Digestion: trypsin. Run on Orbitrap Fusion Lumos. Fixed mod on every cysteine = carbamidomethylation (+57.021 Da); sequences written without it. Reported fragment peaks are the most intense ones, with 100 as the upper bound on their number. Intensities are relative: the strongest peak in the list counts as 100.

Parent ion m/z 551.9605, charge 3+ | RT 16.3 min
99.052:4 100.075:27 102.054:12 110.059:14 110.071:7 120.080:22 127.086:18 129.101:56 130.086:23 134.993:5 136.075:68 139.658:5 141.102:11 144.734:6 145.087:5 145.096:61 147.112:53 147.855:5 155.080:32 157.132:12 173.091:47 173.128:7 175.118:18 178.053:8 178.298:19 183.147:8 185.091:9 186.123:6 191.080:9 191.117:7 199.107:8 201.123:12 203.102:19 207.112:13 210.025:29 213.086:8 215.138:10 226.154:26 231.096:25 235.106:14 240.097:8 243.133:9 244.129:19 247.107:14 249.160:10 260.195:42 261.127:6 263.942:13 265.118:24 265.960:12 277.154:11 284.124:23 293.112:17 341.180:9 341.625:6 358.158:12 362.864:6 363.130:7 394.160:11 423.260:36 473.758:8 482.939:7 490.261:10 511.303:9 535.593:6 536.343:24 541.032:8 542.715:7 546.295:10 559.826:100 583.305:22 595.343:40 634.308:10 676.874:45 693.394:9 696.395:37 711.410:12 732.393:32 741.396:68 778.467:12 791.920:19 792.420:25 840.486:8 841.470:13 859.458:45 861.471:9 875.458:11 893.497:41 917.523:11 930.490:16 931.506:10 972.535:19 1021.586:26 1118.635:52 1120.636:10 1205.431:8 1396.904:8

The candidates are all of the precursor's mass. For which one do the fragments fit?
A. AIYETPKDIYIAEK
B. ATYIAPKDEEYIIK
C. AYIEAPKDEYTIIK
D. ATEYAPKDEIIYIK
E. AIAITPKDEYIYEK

D = ATEYAPKDEIIYIK.

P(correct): 0.99
Marked peaks: y9^2 = 559.826, Y immonium = 136.075, y12^2 = 741.396, a2 = 145.096, y1-H2O = 129.101, y1 = 147.112, y9 = 1118.635, b2 = 173.091, y11^2 = 676.874, y2 = 260.195, y7 = 893.497, y10^2 = 595.343, internal-PKDEII = 696.395, y3 = 423.260, y12-H2O^2 = 732.393, b2-H2O = 155.080, internal-PK = 226.154, y8 = 1021.586, y13^2+i = 792.420, internal-TE = 231.096, internal-EY-CO = 265.118, y4 = 536.343, b3-H2O = 284.124, y1-NH3 = 130.086, internal-PKDEI = 583.305, internal-TE-CO = 203.102, y13^2 = 791.920, internal-KD = 244.129, internal-EY = 293.112, internal-YA = 235.106, internal-YA-CO = 207.112, E immonium = 102.054, internal-DEI = 358.158, y6 = 778.467, internal-IY = 277.154, internal-TEY = 394.160, internal-IY-CO = 249.160, internal-EI-CO = 215.138, y8^2 = 511.303, internal-EI = 243.133, internal-PKD = 341.180, internal-TE-H2O = 213.086